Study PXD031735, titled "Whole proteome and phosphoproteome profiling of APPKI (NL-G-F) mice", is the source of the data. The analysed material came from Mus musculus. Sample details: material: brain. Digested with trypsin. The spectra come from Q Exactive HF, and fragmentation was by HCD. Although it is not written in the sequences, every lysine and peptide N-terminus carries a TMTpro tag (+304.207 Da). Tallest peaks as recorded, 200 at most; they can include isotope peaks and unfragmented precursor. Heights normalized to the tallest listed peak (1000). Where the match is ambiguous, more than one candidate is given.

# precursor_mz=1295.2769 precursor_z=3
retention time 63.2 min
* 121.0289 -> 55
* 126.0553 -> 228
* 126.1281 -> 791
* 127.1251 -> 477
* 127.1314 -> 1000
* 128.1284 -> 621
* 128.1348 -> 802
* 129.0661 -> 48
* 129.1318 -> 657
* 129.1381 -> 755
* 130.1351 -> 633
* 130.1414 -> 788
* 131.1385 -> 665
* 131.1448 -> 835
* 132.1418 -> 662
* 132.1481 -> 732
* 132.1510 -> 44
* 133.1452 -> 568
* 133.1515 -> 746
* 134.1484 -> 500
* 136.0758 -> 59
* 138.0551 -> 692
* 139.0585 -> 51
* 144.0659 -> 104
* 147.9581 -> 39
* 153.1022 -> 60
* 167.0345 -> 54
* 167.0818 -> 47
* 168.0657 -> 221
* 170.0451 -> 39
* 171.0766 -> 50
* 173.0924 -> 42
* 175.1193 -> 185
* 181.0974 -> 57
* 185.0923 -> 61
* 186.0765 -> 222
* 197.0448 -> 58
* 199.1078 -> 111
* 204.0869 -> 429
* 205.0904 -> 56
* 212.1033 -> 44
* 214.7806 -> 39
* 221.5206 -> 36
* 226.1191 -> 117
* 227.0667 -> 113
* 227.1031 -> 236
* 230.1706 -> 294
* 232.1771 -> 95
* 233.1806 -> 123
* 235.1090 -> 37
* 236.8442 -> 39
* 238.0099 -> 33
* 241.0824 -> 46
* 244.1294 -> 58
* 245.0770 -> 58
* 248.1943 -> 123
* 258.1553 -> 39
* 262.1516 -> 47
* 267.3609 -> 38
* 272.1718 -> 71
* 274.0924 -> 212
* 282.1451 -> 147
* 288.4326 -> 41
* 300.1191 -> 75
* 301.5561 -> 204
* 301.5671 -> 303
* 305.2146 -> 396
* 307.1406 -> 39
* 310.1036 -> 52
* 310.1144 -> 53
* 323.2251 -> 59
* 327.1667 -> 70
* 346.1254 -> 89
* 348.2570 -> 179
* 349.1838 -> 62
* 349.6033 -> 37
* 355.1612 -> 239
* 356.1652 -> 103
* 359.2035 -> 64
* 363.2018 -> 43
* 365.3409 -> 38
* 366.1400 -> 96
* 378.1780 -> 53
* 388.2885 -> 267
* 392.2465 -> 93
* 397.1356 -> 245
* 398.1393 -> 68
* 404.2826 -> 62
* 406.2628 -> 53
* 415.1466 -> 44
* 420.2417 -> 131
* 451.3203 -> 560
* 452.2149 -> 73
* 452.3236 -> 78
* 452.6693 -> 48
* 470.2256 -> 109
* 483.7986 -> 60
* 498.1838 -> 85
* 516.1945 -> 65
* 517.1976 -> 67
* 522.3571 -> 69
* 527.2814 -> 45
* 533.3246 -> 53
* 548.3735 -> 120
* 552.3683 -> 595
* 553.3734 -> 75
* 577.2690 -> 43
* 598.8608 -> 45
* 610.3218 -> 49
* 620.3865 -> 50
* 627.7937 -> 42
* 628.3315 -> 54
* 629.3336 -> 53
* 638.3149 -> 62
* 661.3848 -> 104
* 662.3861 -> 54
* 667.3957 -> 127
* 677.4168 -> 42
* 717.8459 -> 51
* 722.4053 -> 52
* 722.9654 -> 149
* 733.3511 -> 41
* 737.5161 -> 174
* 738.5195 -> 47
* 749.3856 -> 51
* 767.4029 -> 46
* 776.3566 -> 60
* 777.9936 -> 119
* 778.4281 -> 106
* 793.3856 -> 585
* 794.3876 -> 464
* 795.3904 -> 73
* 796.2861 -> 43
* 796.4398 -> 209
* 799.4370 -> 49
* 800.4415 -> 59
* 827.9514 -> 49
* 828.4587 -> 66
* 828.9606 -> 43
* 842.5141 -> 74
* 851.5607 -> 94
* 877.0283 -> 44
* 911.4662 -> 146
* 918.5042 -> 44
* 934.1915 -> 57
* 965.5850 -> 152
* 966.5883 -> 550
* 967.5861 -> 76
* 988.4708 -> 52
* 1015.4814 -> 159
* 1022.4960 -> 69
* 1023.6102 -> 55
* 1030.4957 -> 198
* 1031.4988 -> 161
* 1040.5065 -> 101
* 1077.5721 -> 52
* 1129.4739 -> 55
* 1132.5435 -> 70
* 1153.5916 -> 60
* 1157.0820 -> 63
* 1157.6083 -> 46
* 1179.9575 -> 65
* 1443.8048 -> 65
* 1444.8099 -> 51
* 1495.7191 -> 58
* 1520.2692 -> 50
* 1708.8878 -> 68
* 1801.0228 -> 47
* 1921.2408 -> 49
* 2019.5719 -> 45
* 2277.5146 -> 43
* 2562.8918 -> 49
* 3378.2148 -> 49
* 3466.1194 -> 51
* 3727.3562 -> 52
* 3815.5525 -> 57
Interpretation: KNDGVKESSES(+79.97)T(+79.97)NT(+79.97)TIEDEDTK, 0.10; alternatively KNDGVKESS(+79.97)EST(+79.97)NT(+79.97)TIEDEDTK, 0.10; alternatively KNDGVKESSES(+79.97)TNT(+79.97)T(+79.97)IEDEDTK, 0.10; alternatively KNDGVKES(+79.97)SEST(+79.97)NT(+79.97)TIEDEDTK, 0.10
The fragments leave the site open.
Fragment matches (best match): tag reporter (126.13); tag reporter (127.13); tag reporter (127.13); tag reporter (128.13); tag reporter (128.13); tag reporter (129.13); tag reporter (129.14); tag reporter (130.14); tag reporter (130.14); tag reporter (131.14); tag reporter (131.14); tag reporter (132.14); tag reporter (132.15); tag reporter (132.15); tag reporter (133.15); tag reporter (133.15); tag reporter (134.15); tag ion (305.21); internal EDT (346.13); y1 (451.32); y1 isotope (452.32); b3++ (483.80); y2 (552.37); y2 isotope (553.37); y3 (667.40); b1 (737.52); b1 isotope (738.52); b6++ (777.99); y4-H2O (778.43); y4 (796.44); b7++ (842.51); b2 (851.56); b8-H2O++ (877.03); y5 (911.47); b3 (966.59); b3 isotope (967.59); y6-H2O (1022.50); b4 (1023.61); y6 (1040.51); b11++ (1077.57); y7 (1153.59); b18-H3PO4++ (1495.72)